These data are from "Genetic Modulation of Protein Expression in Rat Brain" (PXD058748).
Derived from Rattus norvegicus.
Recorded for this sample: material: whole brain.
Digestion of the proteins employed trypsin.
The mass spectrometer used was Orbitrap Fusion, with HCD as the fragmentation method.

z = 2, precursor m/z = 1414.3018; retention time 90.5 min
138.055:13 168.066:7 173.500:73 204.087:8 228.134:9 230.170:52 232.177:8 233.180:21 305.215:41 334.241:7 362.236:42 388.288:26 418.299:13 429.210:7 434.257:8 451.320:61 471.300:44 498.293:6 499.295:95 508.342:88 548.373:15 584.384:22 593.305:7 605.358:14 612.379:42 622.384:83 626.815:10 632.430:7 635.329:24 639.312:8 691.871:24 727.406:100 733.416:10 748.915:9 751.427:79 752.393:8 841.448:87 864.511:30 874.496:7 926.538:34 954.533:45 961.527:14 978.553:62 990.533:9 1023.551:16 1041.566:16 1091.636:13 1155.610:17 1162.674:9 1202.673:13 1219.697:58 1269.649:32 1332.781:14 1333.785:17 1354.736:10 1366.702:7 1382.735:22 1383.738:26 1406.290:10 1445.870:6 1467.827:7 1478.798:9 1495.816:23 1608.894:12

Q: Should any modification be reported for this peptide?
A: Yes, it is modified: a TMTpro tag on the N-terminus and a TMTpro tag on K21.

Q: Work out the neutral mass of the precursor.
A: 2826.589 Da = 2 × (m/z − 1.00728).

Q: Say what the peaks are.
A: y1+ +K[TMTpro] 451.320 | y2+ +G 508.342 | y3+ +N 622.384 | y4+ +E 751.427 | y5+ +I 864.511 | y6+ +N 978.553 | y7+ +I 1091.636 | y8+ +A 1162.674 | y9+ +G 1219.697 | y10+ +I 1332.781 | y11+ +L 1445.870 | b1+ +[TMTpro]-G 362.236 | b2+ +H 499.295 | b3+ +L 612.379 | b4+ +D 727.406 | b5+ +N 841.448 | b6+ +I 954.533 | b7+ +S 1041.566 | b8+ +N 1155.610 | b9+ +N 1269.649 | b10+ +L 1382.735 | b10++ 691.871 | b11+ +L 1495.816 | b12+ +I 1608.894 | y3-NH3+ 605.358 | y4-H2O+ 733.416 | y6-NH3+ 961.527 | y9-NH3+ 1202.673 | b7-H2O+ 1023.551 | b11-NH3+ 1478.798 | a1+ 334.241 | a2+ 471.300 | a3+ 584.384 | a6+ 926.538 | a10+ 1354.736 | a11+ 1467.827 | int. NI 228.134 | int. NISN 429.210 | tag ion 305.215 | y10+ M+1 1333.785 | b10+ M+1 1383.738

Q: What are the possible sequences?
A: [TMTpro]-GHLDNISNNLLIGAINIENGK[TMTpro]
Confidence in the match: 99%
Lower-ranked matches: none found

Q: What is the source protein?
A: Aconitate hydratase, mitochondrial (Aco2, Q9ER34), residues 608 to 628.